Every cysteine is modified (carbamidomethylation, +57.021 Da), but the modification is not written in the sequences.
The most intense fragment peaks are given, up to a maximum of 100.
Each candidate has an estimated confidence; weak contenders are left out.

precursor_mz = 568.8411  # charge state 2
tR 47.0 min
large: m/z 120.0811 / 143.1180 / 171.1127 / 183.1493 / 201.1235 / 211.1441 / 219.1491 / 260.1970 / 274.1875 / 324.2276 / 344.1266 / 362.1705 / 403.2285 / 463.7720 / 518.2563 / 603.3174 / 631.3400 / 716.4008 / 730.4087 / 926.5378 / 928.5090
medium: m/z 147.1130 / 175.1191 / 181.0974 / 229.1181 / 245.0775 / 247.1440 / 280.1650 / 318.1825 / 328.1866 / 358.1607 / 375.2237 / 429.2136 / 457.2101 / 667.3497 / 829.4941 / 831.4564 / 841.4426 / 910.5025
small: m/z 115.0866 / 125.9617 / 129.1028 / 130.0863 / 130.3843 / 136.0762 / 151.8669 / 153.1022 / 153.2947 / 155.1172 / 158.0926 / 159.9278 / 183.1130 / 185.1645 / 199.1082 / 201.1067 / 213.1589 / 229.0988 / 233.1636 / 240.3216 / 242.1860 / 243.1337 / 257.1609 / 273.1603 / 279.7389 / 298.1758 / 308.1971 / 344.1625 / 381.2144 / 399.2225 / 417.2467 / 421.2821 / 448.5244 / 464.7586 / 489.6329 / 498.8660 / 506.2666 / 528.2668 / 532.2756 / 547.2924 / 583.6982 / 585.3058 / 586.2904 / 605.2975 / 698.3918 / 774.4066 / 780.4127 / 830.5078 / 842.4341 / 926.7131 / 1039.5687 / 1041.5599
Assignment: PLPLLPMDLK (99%)
PTMs: none; Formula: C54H93N11O13S; Monoisotopic mass: 1135.6675 Da; Intensity explained: 46%; Bonds covered: 8 of 9; Protein match: Collagen alpha-2(VIII) chain (COL8A2, P25067); Taxon: Homo sapiens; Precursor neutral mass: 1135.668 Da; Order not shown by the fragments: P1-L2
Peaks accounted for: 129.10 is y1-H2O, 130.09 is y1-NH3, 147.11 is y1, 183.15 is a2, 211.14 is b2, 242.19 is y2-H2O, 260.20 is y2, 308.20 is b3, 324.23 is internal LPL, 344.13 is internal PMD, 375.22 is y3, 421.28 is b4, 457.21 is internal LPMD, 463.77 is y8²⁺, 506.27 is y4, 585.31 is y5-H2O, 586.29 is y5-NH3, 603.32 is y5, 667.35 is internal PLLPMD, 698.39 is y6-H2O, 716.40 is y6, 926.54 is y8

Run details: The specimen is from Homo sapiens. Precursor fragmentation: HCD.